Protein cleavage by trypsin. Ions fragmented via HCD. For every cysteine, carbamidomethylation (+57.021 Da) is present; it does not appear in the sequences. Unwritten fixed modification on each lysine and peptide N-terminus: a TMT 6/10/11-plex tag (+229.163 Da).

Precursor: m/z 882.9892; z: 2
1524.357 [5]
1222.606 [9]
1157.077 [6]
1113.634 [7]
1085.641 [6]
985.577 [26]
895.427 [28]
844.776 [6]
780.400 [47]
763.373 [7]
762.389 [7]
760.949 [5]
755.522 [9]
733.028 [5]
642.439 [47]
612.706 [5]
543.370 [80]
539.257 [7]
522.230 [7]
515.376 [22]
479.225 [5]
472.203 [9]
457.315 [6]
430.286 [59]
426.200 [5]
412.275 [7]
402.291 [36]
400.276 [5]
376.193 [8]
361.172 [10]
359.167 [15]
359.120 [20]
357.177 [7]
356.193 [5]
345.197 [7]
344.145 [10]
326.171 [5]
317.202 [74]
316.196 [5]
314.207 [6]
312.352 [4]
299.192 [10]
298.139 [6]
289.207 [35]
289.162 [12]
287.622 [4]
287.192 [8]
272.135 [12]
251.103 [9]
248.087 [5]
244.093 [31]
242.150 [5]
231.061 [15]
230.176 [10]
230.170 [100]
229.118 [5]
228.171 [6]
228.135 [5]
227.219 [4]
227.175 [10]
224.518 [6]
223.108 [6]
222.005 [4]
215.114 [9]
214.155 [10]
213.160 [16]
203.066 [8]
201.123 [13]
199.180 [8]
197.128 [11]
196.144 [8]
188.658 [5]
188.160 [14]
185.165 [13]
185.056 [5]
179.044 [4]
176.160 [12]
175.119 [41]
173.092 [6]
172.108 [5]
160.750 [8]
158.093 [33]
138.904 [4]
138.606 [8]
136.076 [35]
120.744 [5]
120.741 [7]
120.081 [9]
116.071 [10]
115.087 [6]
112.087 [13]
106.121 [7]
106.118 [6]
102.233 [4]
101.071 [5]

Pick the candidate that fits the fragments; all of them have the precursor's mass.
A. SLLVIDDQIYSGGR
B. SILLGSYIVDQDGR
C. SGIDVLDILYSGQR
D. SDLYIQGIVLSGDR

It is A, SLLVIDDQIYSGGR. For the b and y ions, the match counts are 14 for A, 5 for B, 2 for C and 2 for D.

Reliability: near certain
Labelled peaks: [(101.071, "imm(Q)"), (112.087, "imm(R-NH3)"), (136.076, "imm(Y)"), (158.093, "y1-NH3+"), (175.119, "y1+"), (185.165, "internal-LV-CO"), (199.180, "internal-LL-CO"), (201.123, "internal-ID-CO"), (203.066, "internal-DD-CO"), (213.160, "internal-LV"), (214.155, "internal-QI-CO"), (215.114, "y2-NH3+"), (223.108, "internal-YS-CO"), (227.175, "internal-LL"), (229.118, "internal-ID"), (230.170, "cleaved tag"), (231.061, "internal-DD"), (242.150, "internal-QI"), (244.093, "internal-DQ"), (251.103, "internal-YS"), (272.135, "y3-NH3+"), (289.162, "y3+"), (289.207, "a1+"), (317.202, "b1+"), (344.145, "internal-IDD"), (357.177, "internal-DQI"), (359.120, "internal-DDQ"), (359.167, "y4-NH3+"), (376.193, "y4+"), (402.291, "a2+"), (412.275, "b2-H2O+"), (430.286, "b2+"), (472.203, "internal-IDDQ"), (515.376, "a3+"), (522.230, "y5-NH3+"), (539.257, "y5+"), (543.370, "b3+"), (642.439, "b4+"), (755.522, "b5+"), (762.389, "y7-H2O+"), (763.373, "y7-NH3+"), (780.400, "y7+"), (895.427, "y8+"), (985.577, "b7+"), (1085.641, "a8+"), (1113.634, "b8+"), (1222.606, "y11+")]